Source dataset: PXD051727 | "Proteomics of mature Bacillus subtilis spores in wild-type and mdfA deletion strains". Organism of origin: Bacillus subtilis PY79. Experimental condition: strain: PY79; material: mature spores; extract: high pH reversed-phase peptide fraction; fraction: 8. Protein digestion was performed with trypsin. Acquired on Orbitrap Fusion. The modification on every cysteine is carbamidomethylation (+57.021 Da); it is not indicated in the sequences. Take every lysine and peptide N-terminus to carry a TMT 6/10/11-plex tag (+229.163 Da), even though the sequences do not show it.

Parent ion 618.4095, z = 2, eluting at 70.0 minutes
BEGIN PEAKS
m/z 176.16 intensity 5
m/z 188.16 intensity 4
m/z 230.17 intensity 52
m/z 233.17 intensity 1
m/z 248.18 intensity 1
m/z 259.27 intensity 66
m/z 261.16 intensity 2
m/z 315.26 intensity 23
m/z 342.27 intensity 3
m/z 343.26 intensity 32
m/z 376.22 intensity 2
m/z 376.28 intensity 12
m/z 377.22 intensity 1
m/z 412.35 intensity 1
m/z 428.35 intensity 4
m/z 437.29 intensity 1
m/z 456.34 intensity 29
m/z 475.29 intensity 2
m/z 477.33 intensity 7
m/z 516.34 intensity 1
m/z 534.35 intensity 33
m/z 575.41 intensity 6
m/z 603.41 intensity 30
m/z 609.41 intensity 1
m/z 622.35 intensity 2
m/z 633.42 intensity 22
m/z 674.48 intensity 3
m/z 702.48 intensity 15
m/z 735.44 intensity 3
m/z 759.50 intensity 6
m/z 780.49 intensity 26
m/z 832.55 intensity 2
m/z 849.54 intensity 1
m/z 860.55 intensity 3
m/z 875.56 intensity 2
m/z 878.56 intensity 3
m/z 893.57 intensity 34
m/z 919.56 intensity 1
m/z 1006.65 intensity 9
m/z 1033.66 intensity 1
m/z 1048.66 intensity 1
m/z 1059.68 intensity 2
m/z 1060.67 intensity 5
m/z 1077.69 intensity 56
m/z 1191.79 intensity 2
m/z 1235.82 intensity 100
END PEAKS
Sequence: ILFVGTK [99%]
Monoisotopic mass: 1234.8055 Da; Precursor error: -0.8 ppm; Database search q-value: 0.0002; Neutral mass: 1234.804 Da
What each peak is: 230.17 -> whole tag, 233.17 -> internal LF-CO, 261.16 -> internal LF, 315.26 -> a1, 343.26 -> b1, 376.28 -> y1, 428.35 -> a2, 456.34 -> b2, 477.33 -> y2, 516.34 -> y3-H2O, 534.35 -> y3, 575.41 -> a3, 603.41 -> b3, 609.41 -> precursor-H2O(2+), 633.42 -> y4, 674.48 -> a4, 702.48 -> b4, 759.50 -> b5, 780.49 -> y5, 832.55 -> a6, 860.55 -> b6, 875.56 -> y6-H2O, 893.57 -> y6, 1235.82 -> precursor